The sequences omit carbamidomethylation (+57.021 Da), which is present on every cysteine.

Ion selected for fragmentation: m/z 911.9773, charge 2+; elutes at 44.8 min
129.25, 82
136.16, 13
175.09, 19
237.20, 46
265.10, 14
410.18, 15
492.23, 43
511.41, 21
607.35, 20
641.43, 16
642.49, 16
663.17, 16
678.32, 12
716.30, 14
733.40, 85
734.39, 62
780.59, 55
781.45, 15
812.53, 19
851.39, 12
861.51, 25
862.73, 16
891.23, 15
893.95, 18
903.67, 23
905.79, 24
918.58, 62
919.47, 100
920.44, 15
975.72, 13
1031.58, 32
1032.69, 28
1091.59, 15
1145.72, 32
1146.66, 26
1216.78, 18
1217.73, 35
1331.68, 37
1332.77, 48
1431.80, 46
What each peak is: 175.09 y1, 733.40 y6, 861.51 y7, 918.58 y8, 1031.58 y9, 1145.72 y10, 1216.78 y11, 1331.68 y12, 265.10 b2, 492.23 b4, 607.35 b5, 678.32 b6, 237.20 a2, 716.30 y13^2+ or y6-17, 136.16 imm. Y, 1146.66 y10 isotope
Match: TYKVDANIGQPQVAYR
Estimated confidence: firm
Modifications: none
Explained intensity: 41%
Cleavages seen: 9 of 15
Precursor neutral mass: 1821.940 Da

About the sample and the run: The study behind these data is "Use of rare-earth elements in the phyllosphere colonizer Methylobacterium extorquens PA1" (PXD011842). Biological source: Methylorubrum extorquens PA1. Sample conditions: strain: PA1; material: bacterial cells; setting: in planta (Arabidopsis thaliana phyllosphere). Enzymatic digestion was performed using trypsin. Fragmentation by HCD; spectra measured on Orbitrap Fusion. Fragment m/z values are accurate only to about 0.5.